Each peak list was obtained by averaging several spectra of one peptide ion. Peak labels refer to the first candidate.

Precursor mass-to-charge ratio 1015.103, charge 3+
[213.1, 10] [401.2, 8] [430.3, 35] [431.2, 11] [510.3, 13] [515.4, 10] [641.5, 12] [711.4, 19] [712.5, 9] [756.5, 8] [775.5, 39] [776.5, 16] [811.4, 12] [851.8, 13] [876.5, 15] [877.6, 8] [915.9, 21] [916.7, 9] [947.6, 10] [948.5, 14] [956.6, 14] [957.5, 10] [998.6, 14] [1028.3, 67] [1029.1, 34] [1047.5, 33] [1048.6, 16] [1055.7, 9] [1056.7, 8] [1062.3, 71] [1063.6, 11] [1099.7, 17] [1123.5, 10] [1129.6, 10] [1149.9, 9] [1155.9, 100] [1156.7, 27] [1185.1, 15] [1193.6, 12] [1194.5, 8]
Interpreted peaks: b6^2+ (401.2), y4 (430.3), y4 isotope (431.2), b5 (641.5), y7 or y15^2+ (775.5), y8 (876.5), y8 isotope (877.6), y9 (947.6), b7 (948.5), b8 (1047.5), y11 (1193.6), y11 isotope (1194.5)
Interpretation: LQFHDC[+57.0215]FVN[+0.9840]GC[+57.0215]DGSVLMDATPTM[+15.9949]PGEK (highly likely, 90%)
Modified residues: carbamidomethylation on C6, deamidation on N9, carbamidomethylation on C11 and oxidation on M23 | Elemental formula: C128H195N33O45S4 | Calculated monoisotopic mass: 3042.2868 Da

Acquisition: The sample comes from Zea mays. Fragmented using HCD. Fragment tolerance: 0.5 m/z.